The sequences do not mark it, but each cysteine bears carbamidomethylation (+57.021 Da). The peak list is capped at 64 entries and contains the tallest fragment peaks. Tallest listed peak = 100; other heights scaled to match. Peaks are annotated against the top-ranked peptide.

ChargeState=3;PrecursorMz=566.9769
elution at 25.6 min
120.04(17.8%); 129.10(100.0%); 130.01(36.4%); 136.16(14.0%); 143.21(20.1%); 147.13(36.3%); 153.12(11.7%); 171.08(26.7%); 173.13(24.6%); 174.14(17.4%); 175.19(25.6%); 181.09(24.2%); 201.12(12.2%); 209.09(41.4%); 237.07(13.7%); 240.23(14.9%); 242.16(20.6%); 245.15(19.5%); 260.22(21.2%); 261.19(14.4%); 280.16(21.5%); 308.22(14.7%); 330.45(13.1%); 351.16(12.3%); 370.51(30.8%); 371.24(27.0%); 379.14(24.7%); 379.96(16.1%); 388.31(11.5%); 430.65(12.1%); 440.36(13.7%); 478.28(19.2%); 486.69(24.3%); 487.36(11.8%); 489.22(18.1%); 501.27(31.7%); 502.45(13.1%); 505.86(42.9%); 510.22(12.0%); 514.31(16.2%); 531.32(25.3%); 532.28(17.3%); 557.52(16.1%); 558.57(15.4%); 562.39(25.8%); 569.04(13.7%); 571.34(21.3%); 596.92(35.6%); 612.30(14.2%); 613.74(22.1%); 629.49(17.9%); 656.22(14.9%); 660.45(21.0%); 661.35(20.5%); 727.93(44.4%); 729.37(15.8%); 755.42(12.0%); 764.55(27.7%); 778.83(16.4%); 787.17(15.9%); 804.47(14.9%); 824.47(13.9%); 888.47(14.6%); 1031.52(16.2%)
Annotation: 129.10 is y1-H2O, 143.21 is a2, 147.13 is y1, 153.12 is b2-H2O, 171.08 is b2, 242.16 is b3, 260.22 is y2, 351.16 is a4, 371.24 is y3-NH3, 379.14 is b4, 388.31 is y3, 478.28 is b5, 501.27 is y4, 502.45 is y4 isotope, 629.49 is y5, 729.37 is y12 2+, 755.42 is b7, 1031.52 is y9
Peptide: VAAHVW(kyn)SADEKLQLK
Estimated probability: 0.90
Other possibilities: none found
Mods: oxidation to kynurenine on W6
Molecular formula: C76H123N21O23
Explained intensity: 32%
Bonds covered: 11 of 14
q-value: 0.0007
Source protein: Aldose 1-epimerase (galM, P0A9C3)
Residues: 259-273
Taxon: Escherichia coli

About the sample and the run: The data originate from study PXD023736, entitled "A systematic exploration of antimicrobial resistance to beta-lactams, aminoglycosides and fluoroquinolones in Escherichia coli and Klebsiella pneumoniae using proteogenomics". Source species: Escherichia coli. Enzymatic digestion was performed using trypsin. Setup: Orbitrap Fusion Lumos, HCD. The fragment scans are low resolution (about ±0.5 m/z).